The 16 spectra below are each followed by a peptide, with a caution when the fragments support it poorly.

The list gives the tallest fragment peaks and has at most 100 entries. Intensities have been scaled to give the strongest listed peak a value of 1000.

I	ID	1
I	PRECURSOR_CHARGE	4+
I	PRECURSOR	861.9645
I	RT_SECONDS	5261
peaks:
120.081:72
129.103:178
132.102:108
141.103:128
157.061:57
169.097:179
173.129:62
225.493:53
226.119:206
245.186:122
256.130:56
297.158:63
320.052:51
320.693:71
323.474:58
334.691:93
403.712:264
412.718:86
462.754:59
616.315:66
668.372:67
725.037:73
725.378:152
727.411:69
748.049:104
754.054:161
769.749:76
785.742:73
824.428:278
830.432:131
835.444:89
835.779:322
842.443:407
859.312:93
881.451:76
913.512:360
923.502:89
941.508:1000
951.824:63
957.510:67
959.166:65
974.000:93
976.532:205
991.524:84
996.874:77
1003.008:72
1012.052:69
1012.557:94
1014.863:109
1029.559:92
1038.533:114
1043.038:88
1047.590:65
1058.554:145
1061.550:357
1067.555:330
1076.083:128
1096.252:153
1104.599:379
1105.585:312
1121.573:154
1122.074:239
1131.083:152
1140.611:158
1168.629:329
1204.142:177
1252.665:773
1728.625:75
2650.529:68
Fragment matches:
mz,ion
132.102,y1
141.103,int(PA-CO)
169.097,int(PA)
226.119,int(PAG)
245.186,y2
297.158,int(PAGA)
334.691,b6^2+
412.718,b8-H2O^2+
668.372,b6
824.428,b8-H2O
835.444,y28^3+
842.443,b8
913.512,a9
923.502,b9-H2O
941.508,b9
957.510,b31^3+
976.532,y20^2+
1012.052,y21^2+
1012.557,y21^2+ iso1
1014.863,b33^3+
1038.533,b34^3+
1067.555,b35^3+
1076.083,y23^2+
1104.599,y24^2+
1168.629,y26^2+
1204.142,y27^2+
1252.665,y28^2+
Top candidate: DTRPVVSSVPAGAGGAAGAAEARARPPEGTLTAASLI, probability 90%
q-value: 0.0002
Protein's organism: Trichoplusia ni

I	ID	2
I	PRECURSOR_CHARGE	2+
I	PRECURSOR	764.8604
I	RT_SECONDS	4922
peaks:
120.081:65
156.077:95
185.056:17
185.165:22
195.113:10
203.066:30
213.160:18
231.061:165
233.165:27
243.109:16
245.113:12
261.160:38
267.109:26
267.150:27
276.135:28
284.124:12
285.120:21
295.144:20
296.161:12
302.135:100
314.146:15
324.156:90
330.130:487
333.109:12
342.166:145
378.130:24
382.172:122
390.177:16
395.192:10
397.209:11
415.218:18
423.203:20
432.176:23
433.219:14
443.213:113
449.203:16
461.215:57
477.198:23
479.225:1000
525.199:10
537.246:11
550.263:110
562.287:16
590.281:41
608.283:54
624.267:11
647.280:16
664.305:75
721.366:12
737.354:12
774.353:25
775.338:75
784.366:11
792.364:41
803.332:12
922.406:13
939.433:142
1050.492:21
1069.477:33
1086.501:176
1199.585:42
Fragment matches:
mz,ion
120.081,immonium F
156.077,y1
185.165,int(VI-CO)
195.113,int(PP)
203.066,a2
213.160,int(VI)
231.061,b2
233.165,int(IF-CO)
243.109,int(QN)
261.160,int(IF)
267.109,y2-H2O
267.150,int(FF-CO)
276.135,int(FQ)
285.120,y2
295.144,int(FF)
302.135,a3
314.146,int(QNA)
324.156,int(PPE)
330.130,b3
382.172,y3
390.177,int(FQN)
395.192,int(APPE)
415.218,a4
423.203,int(FFQ)
443.213,b4
461.215,y4-H2O
479.225,y4
537.246,int(FFQN)
550.263,y5
562.287,a5
590.281,b5
647.280,y6-NH3
664.305,y6
737.354,b6
774.353,y7-H2O
775.338,y7-NH3
792.364,y7
922.406,y8-NH3
939.433,y8
1050.492,b9
1069.477,y9-NH3
1086.501,y9
1199.585,y10
Top candidate: DDVIFFQNAPPEH, probability 99%
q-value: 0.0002
Protein's organism: Trichoplusia ni

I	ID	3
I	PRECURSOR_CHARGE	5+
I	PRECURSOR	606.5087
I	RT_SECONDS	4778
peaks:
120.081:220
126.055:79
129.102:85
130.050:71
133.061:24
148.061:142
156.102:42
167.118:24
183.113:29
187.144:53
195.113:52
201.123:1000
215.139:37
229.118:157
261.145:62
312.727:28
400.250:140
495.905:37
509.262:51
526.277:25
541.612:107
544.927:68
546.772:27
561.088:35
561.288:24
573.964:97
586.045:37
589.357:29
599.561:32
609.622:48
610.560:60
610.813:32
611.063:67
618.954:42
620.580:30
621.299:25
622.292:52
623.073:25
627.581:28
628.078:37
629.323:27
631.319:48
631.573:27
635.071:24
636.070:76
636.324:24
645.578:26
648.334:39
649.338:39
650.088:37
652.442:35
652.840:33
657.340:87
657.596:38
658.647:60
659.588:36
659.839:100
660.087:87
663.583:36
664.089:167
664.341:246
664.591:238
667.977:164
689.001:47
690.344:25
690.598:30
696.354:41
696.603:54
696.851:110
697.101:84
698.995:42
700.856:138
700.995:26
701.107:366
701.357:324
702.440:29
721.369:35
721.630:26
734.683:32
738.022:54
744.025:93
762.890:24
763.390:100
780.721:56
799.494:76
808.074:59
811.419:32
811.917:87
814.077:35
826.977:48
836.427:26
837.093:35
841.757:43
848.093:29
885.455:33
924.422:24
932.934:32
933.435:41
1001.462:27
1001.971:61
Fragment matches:
mz,ion
120.081,immonium F
130.050,y1-H2O
148.061,y1
201.123,a2
229.118,b2
261.145,y2
400.250,y7^2+
589.357,y5
652.442,int(PLKVTL)
702.440,y6
763.390,b15-H2O^2+
799.494,y7
Top candidate: DIFGMGGGSRGRVPRSDDTMHPLKVTLE, probability 90%
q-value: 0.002
Protein's organism: Trichoplusia ni

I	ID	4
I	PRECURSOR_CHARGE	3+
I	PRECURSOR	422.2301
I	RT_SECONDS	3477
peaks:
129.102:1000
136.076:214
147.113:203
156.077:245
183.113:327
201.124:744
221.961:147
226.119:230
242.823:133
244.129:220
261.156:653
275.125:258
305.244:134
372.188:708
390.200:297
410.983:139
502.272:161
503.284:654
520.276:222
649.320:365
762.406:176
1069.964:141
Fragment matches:
mz,ion
129.102,y1-H2O
136.076,immonium Y
147.113,y1
201.124,a2
244.129,y2-NH3
261.156,y2
372.188,y3-H2O
390.200,y3
502.272,b4-H2O
503.284,y4
520.276,b4
649.320,b5
762.406,b6
Top candidate: DLKYEIIENK, probability 99%
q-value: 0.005
Protein's organism: Trichoplusia ni

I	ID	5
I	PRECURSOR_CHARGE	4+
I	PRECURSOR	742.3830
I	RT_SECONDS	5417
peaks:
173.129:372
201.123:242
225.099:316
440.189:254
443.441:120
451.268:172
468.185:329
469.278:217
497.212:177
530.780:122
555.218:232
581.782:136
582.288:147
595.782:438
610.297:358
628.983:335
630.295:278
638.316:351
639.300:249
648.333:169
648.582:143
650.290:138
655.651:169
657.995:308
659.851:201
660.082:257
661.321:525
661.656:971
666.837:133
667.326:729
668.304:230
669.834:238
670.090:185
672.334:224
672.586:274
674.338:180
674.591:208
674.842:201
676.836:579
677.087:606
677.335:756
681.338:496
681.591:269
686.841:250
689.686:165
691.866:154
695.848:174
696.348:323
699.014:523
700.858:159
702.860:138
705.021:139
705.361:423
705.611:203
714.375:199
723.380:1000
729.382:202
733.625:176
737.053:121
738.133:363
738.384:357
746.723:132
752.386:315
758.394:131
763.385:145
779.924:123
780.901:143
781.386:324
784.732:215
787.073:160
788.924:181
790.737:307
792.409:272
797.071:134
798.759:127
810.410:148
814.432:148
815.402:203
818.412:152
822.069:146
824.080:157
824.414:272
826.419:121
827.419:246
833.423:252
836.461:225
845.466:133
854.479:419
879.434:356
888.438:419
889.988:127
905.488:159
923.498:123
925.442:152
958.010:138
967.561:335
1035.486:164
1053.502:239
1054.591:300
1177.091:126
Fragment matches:
mz,ion
173.129,int(SL-CO)
201.123,int(SL)
225.099,int(HS)
440.189,a4
451.268,y4-H2O
468.185,b4
469.278,y4
555.218,b5
595.782,b11^2+
630.295,b12-H2O^2+
638.316,b18^3+
639.300,b12^2+
650.290,b6-H2O
667.326,b19^3+
668.304,b6
686.841,b13-H2O^2+
691.866,y26^4+
695.848,b13^2+
705.021,b20^3+
723.380,y7-H2O
729.382,y21^3+
738.133,prec-NH3^4+
738.384,prec-NH3^4+ iso1
752.386,b14^2+
763.385,b7-H2O
779.924,y15-H2O^2+
780.901,b15^2+
781.386,b7
788.924,y15^2+
790.737,b23^3+
815.402,b16-H2O^2+
824.414,b16^2+
833.423,b24^3+
836.461,y8-H2O
845.466,y16^2+
854.479,y8
879.434,b17-H2O^2+
888.438,b17^2+
925.442,b9
967.561,y9
1035.486,b10-H2O
1053.502,b10
1054.591,y10
1177.091,b23-NH3^2+
Top candidate: DSQHSLLGSQHSLLGSQHSLLGSQHSLL, probability 99%
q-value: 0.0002
Protein's organism: Trichoplusia ni

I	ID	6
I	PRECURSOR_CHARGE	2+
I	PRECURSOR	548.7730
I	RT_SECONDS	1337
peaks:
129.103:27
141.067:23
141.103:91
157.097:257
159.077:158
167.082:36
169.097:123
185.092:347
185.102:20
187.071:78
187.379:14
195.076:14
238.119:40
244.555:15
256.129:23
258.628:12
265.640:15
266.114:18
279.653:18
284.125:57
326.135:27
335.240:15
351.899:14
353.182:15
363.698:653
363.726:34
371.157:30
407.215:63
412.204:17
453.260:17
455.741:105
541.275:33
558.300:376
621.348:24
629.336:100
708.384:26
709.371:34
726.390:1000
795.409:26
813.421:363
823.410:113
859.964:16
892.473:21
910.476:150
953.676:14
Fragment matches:
mz,ion
141.103,int(AP-CO)
157.097,int(PS-CO)
159.077,a2
167.082,int(PS-H2O)
169.097,int(AP)
185.092,int(PS)
187.071,b2
256.129,a3
266.114,b3-H2O
279.653,y5^2+
284.125,b3
353.182,int(APSP)
363.698,y7^2+
371.157,b4
407.215,y8^2+
453.260,int(PRAQ)
455.741,y9^2+
541.275,y5-NH3
558.300,y5
621.348,int(PAPRAQ)
629.336,y6
708.384,y7-H2O
726.390,y7
795.409,y8-H2O
813.421,y8
910.476,y9
Top candidate: DAPSPAPRAQS, probability 99%
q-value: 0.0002
Protein's organism: Trichoplusia ni

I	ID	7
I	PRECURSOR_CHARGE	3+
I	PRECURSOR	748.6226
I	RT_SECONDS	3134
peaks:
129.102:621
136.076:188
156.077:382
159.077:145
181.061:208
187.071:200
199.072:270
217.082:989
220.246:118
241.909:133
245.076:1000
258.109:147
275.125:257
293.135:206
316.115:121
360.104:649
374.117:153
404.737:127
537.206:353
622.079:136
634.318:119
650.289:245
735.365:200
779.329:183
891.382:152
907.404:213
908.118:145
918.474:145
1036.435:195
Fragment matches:
mz,ion
156.077,y1
159.077,int(DA-CO)
187.071,int(DA)
217.082,a2
245.076,b2
258.109,int(EQ)
275.125,y2-H2O
293.135,y2
316.115,int(EDA)
360.104,b3
374.117,int(DEE)
537.206,y4
650.289,y5
779.329,y6
1036.435,y8
Top candidate: DEDAEFDEEQEQEIDEHH, probability 99%
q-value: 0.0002
Protein's organism: Trichoplusia ni

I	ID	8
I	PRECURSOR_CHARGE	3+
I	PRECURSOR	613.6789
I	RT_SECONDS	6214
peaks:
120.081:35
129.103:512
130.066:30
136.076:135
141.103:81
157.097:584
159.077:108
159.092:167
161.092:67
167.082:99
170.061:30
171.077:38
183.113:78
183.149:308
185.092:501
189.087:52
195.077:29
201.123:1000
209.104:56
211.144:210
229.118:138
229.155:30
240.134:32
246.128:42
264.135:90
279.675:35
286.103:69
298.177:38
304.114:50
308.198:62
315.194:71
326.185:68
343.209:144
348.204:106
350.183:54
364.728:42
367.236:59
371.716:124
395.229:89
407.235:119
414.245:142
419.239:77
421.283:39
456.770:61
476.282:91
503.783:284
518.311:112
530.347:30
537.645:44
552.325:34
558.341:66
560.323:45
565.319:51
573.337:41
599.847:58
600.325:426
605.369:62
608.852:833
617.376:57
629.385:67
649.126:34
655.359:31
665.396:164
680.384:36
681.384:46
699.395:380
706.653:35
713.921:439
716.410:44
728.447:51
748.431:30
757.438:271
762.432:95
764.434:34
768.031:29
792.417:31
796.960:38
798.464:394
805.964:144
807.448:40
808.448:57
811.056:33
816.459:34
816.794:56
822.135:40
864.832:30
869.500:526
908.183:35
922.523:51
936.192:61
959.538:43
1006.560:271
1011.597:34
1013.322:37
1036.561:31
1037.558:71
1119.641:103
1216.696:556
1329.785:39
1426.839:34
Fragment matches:
mz,ion
157.097,int(PS-CO)
159.092,immonium W
167.082,int(PS-H2O)
183.149,int(LP-CO)
185.092,int(PS)
201.123,a2
209.104,int(HA)
211.144,int(LP)
229.118,b2
298.177,a3
308.198,int(PLP)
326.185,y3-NH3
343.209,y3
348.204,int(PLH)
395.229,int(LPSP)
414.245,y4
419.239,int(PLHA)
421.283,int(PLPL)
503.783,y9^2+
518.311,int(PLHAV)
537.645,y15^3+
558.341,int(PLPLH)
560.323,y10^2+
600.325,y5
605.369,int(PSPLPL)
608.852,y11^2+
617.376,int(PLHAVV)
665.396,y12^2+
699.395,y6
713.921,y13^2+
748.431,y14-H2O^2+
757.438,y14^2+
796.960,y15-H2O^2+
798.464,y7
805.964,y15^2+
869.500,y8
1006.560,y9
1119.641,y10
1216.696,y11
1329.785,y12
1426.839,y13
Top candidate: DLPSPLPLHAVVWAPRA, probability 99%
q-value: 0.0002
Protein's organism: Trichoplusia ni

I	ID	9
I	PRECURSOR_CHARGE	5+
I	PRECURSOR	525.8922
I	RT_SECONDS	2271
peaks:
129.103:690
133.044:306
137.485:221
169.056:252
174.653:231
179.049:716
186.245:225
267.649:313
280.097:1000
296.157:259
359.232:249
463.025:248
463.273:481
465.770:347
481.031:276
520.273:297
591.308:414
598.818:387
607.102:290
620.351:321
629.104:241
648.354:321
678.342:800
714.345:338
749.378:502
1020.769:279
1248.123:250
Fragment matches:
mz,ion
129.103,y1-H2O
267.649,y5^2+
296.157,y6^2+
591.308,y6
678.342,y7
714.345,b6
749.378,y8
Top candidate: DRLAEEHSKLQKKLTVASGGDSKK, probability 60%

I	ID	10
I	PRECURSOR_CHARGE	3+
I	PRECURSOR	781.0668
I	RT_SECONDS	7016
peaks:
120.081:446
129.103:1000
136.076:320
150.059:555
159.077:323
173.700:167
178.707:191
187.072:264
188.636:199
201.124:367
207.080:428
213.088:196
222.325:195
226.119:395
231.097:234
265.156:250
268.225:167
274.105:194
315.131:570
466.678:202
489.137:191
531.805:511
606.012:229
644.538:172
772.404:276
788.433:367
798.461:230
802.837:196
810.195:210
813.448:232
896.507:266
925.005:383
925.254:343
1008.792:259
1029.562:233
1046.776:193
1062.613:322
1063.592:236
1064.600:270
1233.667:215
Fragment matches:
mz,ion
120.081,immonium F
136.076,immonium Y
159.077,a2
187.072,b2
265.156,y2
315.131,b3
531.805,y9^2+
1233.667,y11
Top candidate: DAQYYGPISIGNPPQTFKVVF, probability 90%
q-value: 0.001
Protein's organism: Trichoplusia ni

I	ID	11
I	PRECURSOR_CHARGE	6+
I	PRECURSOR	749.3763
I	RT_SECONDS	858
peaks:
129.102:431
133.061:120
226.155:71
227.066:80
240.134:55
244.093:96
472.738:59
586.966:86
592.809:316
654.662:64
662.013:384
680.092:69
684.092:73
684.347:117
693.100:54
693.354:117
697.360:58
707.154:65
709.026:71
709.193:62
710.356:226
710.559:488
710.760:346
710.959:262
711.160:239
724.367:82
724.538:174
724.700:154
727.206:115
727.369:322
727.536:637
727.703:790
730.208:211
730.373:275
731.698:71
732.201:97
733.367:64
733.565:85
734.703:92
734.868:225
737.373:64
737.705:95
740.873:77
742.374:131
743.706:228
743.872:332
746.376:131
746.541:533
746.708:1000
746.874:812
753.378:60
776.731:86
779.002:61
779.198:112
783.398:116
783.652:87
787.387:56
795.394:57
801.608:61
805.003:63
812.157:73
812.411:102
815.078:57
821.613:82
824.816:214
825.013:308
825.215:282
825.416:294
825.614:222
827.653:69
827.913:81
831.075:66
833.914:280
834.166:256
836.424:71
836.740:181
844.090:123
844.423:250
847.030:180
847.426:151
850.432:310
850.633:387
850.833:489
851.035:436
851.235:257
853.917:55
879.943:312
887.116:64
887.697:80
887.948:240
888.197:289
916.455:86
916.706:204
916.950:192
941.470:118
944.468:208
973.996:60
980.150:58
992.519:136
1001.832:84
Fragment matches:
mz,ion
227.066,b2-NH3
244.093,b2
472.738,b8^2+
586.966,y15^3+
592.809,y10^2+
654.662,b17^3+
662.013,y17^3+
730.208,y38^6+
730.373,b6
746.376,prec-H2O^6+
746.541,prec-NH3^6+
746.708,prec-NH3^6+ iso1
746.874,prec-NH3^6+ iso2
776.731,y20^3+
787.387,y7-NH3
812.411,b7-NH3
815.078,y21^3+
827.913,y14-NH3^2+
836.424,y14^2+
836.740,b22^3+
844.090,y22^3+
844.423,y22^3+ iso1
879.943,y15^2+
944.468,b8
992.519,y17^2+
Top candidate: DQKTEKVDSKSDKSEQKSDKSEPKSEKTEHRSERAETKA, probability 90%
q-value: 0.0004
Protein's organism: Trichoplusia ni

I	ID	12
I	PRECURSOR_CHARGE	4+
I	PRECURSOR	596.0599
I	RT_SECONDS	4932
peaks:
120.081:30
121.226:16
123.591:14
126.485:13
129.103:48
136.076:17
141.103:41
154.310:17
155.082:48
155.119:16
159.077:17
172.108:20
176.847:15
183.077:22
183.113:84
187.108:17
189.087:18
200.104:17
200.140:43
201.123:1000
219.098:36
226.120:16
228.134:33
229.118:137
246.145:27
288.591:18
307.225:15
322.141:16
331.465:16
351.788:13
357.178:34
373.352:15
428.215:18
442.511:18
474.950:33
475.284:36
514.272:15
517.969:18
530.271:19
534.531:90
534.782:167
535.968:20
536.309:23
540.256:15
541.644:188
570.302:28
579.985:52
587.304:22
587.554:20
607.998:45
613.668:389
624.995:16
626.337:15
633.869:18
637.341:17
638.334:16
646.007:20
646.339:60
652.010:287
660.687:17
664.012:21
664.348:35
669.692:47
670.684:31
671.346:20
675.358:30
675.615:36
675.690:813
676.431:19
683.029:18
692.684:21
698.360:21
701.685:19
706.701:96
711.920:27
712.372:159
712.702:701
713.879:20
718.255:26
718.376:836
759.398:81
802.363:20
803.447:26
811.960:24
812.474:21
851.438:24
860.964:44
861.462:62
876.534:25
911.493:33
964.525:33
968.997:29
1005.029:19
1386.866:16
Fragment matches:
mz,ion
120.081,immonium F
172.108,int(QA-CO)
200.104,int(QA)
201.123,a2
219.098,y2
229.118,b2
357.178,b3
428.215,b4
474.950,y11^3+
475.284,y11^3+ iso1
517.969,y12^3+
541.644,y13^3+
579.985,y14^3+
613.668,y15^3+
633.869,y10^2+
652.010,y16^3+
675.690,y17^3+
711.920,y11^2+
718.376,y18^3+
803.447,y13-NH3^2+
811.960,y13^2+
860.964,y14-NH3^2+
861.462,y14-NH3^2+ iso1
876.534,y7
911.493,y15-NH3^2+
Top candidate: DLQADTDAERSFRKFRLIAE, probability 99%
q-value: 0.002
Protein's organism: Trichoplusia ni

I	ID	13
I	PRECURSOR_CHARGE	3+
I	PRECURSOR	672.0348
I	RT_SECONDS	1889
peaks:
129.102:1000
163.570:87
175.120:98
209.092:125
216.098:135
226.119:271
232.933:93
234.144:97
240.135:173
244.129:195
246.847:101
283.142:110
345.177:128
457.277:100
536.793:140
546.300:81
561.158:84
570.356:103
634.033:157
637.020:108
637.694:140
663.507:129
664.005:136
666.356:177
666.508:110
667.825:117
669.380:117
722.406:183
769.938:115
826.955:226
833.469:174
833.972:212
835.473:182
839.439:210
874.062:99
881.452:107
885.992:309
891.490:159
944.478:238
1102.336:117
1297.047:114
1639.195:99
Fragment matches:
mz,ion
226.119,b2-H2O
234.144,y2
244.129,b2
345.177,b3
457.277,int(KTNI)
536.793,y9^2+
666.356,prec-NH3^3+
769.938,y13-NH3^2+
826.955,b14^2+
835.473,y14^2+
885.992,y15^2+
944.478,y8
Top candidate: DKTNIKIEKPDRVDQKS, probability 90%
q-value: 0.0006
Protein's organism: Trichoplusia ni

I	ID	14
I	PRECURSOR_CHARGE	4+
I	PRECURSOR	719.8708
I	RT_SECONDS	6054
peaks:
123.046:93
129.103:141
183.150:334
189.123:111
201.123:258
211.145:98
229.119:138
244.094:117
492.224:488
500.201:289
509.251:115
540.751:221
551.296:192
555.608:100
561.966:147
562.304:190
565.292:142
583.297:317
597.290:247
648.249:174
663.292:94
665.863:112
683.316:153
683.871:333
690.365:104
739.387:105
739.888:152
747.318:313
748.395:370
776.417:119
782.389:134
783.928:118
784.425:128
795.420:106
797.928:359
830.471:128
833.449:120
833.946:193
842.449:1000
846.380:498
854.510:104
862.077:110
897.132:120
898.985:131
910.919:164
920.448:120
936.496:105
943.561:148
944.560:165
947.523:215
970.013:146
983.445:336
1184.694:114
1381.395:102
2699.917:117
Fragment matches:
mz,ion
183.150,int(PL-CO)
189.123,y2
201.123,int(ID-CO)
211.145,int(PL)
229.119,int(ID)
244.094,int(DQ)
492.224,b8^2+
500.201,int(PGTED)
540.751,b9^2+
561.966,y15^3+
562.304,y15^3+ iso1
597.290,b10^2+
648.249,b5
683.316,b6-CH4SO
747.318,b6
782.389,b7-CH4SO
830.471,y7
833.449,y15-H2O^2+
833.946,y15-NH3^2+
842.449,y15^2+
846.380,b7
898.985,y16^2+
910.919,b16^2+
943.561,y8
944.560,y8 iso1
947.523,y17^2+
983.445,b8
1184.694,y10
Top candidate: [Acetyl]-SSM[Oxidation]HFVVHPLPGTEDQLIDRLKEVA, probability 90%
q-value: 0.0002
Protein's organism: Trichoplusia ni

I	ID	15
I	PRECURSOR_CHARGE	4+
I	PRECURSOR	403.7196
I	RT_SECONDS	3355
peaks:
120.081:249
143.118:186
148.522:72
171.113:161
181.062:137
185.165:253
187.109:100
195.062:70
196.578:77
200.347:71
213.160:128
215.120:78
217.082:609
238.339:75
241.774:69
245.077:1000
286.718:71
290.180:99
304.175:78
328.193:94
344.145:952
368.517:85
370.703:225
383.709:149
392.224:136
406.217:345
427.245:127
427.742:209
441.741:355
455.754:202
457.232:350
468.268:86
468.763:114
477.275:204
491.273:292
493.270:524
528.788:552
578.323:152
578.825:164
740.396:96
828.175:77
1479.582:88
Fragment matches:
mz,ion
120.081,immonium F
143.118,int(VA-CO)
171.113,int(VA)
185.165,int(VL-CO)
213.160,int(VL)
217.082,a2
245.077,b2
344.145,b3
457.232,b4
493.270,y10^2+
528.788,y11^2+
578.323,y12^2+
578.825,y12^2+ iso1
Top candidate: DEVLVAGFGRKGHAVG, probability 90%
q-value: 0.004
Protein's organism: Trichoplusia ni

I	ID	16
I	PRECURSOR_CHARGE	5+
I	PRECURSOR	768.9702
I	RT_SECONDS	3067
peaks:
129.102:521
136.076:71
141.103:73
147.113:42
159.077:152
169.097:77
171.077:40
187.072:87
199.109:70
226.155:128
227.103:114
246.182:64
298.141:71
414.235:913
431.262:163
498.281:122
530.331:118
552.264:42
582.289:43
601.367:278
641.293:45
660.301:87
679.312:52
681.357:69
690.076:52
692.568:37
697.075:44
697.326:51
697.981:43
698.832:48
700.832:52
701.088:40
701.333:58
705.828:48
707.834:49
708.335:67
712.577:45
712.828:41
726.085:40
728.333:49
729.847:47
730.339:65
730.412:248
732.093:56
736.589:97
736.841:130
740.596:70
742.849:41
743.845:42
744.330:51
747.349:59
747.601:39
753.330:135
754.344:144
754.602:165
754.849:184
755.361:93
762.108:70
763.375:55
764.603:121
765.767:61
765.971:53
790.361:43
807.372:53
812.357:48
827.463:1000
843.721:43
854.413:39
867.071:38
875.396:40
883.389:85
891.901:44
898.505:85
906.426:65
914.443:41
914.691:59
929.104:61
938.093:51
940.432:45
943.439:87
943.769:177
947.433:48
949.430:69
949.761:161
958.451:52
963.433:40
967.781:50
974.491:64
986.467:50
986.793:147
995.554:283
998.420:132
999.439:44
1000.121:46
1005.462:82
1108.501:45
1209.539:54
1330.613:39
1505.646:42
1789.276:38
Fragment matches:
mz,ion
129.102,y1-H2O
136.076,immonium Y
141.103,int(AP-CO)
147.113,y1
159.077,a2
169.097,int(AP)
187.072,b2
199.109,int(EP-CO)
226.155,int(PK)
227.103,int(EP)
246.182,y2
298.141,int(EPA)
414.235,y8^2+
431.262,y4
498.281,y10^2+
530.331,y5
582.289,int(PEAVGQ)
601.367,y6
641.293,b6
697.326,int(PKNDNQ)
730.412,y7
744.330,b13-H2O^2+
753.330,b13^2+
827.463,y8
843.721,b22^3+
883.389,b8
898.505,y9
906.426,b24^3+
947.433,b16^2+
949.430,b25^3+
949.761,b25^3+ iso1
974.491,y19^2+
995.554,y10
998.420,b9
1005.462,b27^3+
1505.646,b13
Top candidate: DAPKNDNQDYKSEPYKSESGFKSTEPAPEAVGQVK, probability 99%
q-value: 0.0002
Protein's organism: Trichoplusia ni

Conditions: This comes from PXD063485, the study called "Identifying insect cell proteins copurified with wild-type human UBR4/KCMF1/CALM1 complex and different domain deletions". Organism of origin: Trichoplusia ni. The sample: strain: High Five cells; material: purified recombinant human UBR4/KCMF1/CALM1 complex with copurified insect proteins; extract: HisTrap affinity and size-exclusion purification. Digestion was done with Asp-N. Mass spectrometer: Orbitrap Exploris 480. Fragmentation method: HCD.